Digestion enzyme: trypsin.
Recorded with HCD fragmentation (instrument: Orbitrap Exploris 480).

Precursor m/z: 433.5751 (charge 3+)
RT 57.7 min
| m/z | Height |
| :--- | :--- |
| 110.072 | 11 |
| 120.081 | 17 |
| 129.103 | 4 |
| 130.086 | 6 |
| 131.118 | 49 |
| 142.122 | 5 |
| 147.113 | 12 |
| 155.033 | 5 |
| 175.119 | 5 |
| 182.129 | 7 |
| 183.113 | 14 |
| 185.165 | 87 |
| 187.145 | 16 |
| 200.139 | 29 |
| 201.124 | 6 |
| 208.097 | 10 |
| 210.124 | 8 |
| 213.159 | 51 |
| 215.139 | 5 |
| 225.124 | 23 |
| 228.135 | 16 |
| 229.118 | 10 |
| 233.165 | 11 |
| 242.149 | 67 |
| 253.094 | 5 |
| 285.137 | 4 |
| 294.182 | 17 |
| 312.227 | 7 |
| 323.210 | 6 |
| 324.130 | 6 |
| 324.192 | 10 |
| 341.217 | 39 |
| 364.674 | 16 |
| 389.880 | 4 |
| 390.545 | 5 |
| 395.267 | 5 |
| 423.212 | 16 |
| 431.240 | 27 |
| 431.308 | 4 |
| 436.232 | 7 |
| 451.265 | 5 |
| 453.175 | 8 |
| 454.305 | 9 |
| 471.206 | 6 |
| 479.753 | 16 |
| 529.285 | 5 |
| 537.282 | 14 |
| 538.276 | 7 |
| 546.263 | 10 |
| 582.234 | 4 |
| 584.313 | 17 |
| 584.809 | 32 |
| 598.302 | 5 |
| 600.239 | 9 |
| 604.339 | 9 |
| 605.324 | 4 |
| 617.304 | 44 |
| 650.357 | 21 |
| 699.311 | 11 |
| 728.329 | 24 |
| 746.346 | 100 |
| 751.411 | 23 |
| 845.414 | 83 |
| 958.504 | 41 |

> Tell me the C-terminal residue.
K, lysine.

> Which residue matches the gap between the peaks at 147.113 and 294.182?
The difference is 147.069, which corresponds to phenylalanine (F), residue mass 147.068.

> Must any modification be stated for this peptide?
No.

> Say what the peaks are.
y1 at 147.113 | y2 at 294.182 | y3 at 431.240 | y4 at 546.263 | y5 at 617.304 | y6 at 746.346 | y7 at 845.414 | y7 2+ at 423.212 | y8 at 958.504 | y8 2+ at 479.753 | y9 2+ at 529.285 | b2 at 242.149 | b3 at 341.217 | b4 at 454.305 | y1-H2O at 129.103 | y1-NH3 at 130.086 | y6-H2O at 728.329 | y6-H2O 2+ at 364.674 | y10-H2O 2+ at 584.313 | y10-NH3 2+ at 584.809 | b2-NH3 at 225.124 | b3-H2O at 323.210 | b3-NH3 at 324.192 | internal VL-CO at 185.165 | internal QV-CO at 200.139 | internal VE-CO at 201.124 | internal VL at 213.159 | internal QV at 228.135 | internal VE at 229.118 | internal DH at 253.094 | internal HF at 285.137 | internal VLV at 312.227 | internal ADH at 324.130 | internal EADH at 453.175 | immonium H at 110.072 | immonium F at 120.081

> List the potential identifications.
IQVLVEADHFK
Reliability: confident, 99%

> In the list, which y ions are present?
y1, y2, y3, y4, y5, y6, y7, y8 and y9.